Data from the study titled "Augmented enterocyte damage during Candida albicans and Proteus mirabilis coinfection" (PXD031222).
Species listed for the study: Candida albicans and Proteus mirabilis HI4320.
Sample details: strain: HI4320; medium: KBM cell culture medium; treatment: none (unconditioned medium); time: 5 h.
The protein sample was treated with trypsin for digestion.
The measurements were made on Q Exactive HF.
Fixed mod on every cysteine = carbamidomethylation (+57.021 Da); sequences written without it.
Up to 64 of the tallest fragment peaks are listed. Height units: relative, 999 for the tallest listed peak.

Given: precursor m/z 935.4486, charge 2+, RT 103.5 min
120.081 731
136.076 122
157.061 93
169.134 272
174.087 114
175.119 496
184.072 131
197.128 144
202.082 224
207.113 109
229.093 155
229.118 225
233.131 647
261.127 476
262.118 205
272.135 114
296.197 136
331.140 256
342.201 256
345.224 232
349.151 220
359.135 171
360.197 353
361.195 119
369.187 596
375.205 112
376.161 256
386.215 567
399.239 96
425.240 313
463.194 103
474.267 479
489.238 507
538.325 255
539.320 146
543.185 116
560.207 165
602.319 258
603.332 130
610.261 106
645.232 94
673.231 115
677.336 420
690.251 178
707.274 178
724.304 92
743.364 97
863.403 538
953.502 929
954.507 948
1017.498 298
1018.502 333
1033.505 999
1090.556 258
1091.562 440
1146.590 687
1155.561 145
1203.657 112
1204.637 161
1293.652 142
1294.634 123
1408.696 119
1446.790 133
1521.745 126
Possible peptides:
* NSFNNFIVAGEYQPNR, 99%
PTMs: none
Formula: C83H120N24O26
Monoisotopic mass: 1868.8806 Da
Matched intensity: 41%
Protein's organism: Proteus mirabilis
Observed mass: 1868.883 Da
Order not fixed by the main ion series: N1-S2, V8-A9, G10-E11, Y12-Q13, P14-N15
Fragment annotation:
120.081 731 imm(F)
136.076 122 imm(Y)
157.061 93 ?
169.134 272 ?
174.087 114 a2
175.119 496 y1
184.072 131 b2-H2O
197.128 144 ?
202.082 224 b2
207.113 109 ?
229.093 155 ?
229.118 225 ?
233.131 647 ?
261.127 476 ?
262.118 205 ?
272.135 114 y2-NH3
296.197 136 ?
331.140 256 b3-H2O
342.201 256 ?
345.224 232 ?
349.151 220 b3
359.135 171 ?
360.197 353 ?
361.195 119 ?
369.187 596 y3-NH3
375.205 112 internal-NFI
376.161 256 internal-FNN
386.215 567 y3
399.239 96 ?
425.240 313 ?
463.194 103 b4
474.267 479 ?
489.238 507 ?
538.325 255 ?
539.320 146 ?
543.185 116 ?
560.207 165 b5-NH3
602.319 258 ?
603.332 130 ?
610.261 106 ?
645.232 94 ?
673.231 115 ?
677.336 420 y5
690.251 178 ?
707.274 178 b6-NH3
724.304 92 b6
743.364 97 ?
863.403 538 y7
953.502 929 ?
954.507 948 ?
1017.498 298 ?
1018.502 333 ?
1033.505 999 y9
1090.556 258 ?
1091.562 440 ?
1146.590 687 y10
1155.561 145 ?
1203.657 112 ?
1204.637 161 ?
1293.652 142 y11
1294.634 123 ?
1408.696 119 ?
1446.790 133 ?
1521.745 126 y13